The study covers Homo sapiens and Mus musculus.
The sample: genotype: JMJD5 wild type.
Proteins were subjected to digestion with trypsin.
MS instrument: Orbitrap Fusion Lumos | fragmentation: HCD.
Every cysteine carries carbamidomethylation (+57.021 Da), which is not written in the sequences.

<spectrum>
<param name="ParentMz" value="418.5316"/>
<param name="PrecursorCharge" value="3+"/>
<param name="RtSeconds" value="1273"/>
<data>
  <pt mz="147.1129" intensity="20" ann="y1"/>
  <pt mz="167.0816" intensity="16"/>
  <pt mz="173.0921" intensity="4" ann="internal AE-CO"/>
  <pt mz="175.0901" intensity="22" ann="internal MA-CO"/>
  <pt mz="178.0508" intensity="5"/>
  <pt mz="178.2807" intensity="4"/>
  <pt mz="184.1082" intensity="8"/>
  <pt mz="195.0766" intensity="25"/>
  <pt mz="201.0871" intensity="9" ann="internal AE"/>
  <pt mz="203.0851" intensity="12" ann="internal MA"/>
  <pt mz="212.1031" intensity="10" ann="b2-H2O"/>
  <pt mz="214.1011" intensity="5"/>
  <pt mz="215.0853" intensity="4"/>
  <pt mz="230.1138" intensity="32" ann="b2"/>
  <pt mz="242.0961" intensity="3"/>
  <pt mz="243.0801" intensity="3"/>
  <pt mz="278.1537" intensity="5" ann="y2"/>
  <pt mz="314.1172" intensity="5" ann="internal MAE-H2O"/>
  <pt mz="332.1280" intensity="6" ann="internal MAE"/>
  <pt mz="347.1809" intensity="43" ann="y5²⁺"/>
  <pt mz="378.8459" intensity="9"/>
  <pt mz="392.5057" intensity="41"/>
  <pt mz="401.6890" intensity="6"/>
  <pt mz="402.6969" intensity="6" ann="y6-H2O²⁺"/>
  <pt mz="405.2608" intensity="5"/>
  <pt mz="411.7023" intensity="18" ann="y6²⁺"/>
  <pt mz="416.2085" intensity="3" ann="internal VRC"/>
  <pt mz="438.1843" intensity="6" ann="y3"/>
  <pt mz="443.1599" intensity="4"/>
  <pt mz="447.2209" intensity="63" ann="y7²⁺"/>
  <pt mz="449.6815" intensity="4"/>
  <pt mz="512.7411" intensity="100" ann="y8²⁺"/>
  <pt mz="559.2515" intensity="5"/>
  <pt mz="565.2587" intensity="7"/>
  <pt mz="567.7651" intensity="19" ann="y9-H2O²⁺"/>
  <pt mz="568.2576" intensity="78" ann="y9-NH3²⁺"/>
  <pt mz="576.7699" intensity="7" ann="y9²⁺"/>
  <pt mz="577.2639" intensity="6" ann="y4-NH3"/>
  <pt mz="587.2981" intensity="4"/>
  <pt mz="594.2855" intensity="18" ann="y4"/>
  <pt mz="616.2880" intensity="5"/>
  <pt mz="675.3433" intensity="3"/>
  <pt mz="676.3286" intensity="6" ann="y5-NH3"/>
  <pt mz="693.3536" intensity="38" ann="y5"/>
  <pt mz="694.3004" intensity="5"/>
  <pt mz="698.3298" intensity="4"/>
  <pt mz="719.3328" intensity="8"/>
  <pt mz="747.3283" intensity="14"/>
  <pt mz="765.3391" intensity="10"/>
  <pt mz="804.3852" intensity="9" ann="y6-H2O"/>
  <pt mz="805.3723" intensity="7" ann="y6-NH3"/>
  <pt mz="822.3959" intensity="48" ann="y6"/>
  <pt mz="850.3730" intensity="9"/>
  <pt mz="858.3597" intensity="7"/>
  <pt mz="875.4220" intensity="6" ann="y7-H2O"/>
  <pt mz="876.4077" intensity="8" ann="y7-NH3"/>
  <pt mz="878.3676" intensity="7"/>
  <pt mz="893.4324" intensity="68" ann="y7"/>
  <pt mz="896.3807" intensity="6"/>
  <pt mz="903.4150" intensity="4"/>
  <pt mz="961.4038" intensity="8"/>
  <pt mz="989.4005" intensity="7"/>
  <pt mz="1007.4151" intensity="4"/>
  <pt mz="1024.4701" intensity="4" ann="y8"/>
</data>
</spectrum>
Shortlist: {"TQMAEVRCMK": "near certain"}
Monoisotopic mass: 1252.5726 Da; Mass error: +0.3 ppm; Explained intensity: 73%; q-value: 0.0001; Measured neutral mass: 1252.573 Da; Order taken from the database: none